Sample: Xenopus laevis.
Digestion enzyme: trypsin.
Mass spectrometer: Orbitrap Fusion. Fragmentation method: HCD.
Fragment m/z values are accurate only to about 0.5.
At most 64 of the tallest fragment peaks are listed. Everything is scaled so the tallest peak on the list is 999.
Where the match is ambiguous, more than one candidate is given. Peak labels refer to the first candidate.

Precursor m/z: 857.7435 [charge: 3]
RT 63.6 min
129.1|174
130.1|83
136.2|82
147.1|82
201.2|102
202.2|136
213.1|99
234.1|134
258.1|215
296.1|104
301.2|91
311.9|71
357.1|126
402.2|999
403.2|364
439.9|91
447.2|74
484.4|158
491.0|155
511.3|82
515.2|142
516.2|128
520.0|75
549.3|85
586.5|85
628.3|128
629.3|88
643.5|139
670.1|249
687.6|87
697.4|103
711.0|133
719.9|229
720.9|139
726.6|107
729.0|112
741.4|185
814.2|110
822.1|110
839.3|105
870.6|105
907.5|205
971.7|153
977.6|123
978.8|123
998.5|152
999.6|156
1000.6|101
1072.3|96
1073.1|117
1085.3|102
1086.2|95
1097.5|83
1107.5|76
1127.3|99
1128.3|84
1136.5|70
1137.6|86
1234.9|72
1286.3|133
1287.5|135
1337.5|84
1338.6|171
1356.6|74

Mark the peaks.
{"147.1": "y1", "234.1": "y2", "258.1": "y5^2", "402.2": "y4", "403.2": "y4 iso1", "515.2": "y5", "549.3": "y10^2", "628.3": "y6", "643.5": "y12^2 or b12^2", "741.4": "y7", "839.3": "b8", "998.5": "y9", "1085.3": "b10", "1097.5": "y10", "1286.3": "b12", "1287.5": "b12 iso1", "1356.6": "b13-NH3"}

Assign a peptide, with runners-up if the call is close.
NGPGFHNDMDSNSTVQEILIPASK, 99%